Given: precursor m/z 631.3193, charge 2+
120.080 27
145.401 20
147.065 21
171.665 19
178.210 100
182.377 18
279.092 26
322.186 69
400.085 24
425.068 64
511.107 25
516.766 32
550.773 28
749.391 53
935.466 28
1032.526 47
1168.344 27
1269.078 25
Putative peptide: QTPWGAAIDFR
Estimated confidence: 90%
Competing matches: none
Matched intensity: 39%; Order taken from the database: Q1-T2, G5-D9, F10-R11
Fragment assignments:
120.080	Imm-F
322.186	y2
516.766	y9++
749.391	y7
935.466	y8
1032.526	y9

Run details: enzyme=trypsin. Run on Orbitrap Fusion Lumos, fragmented with HCD.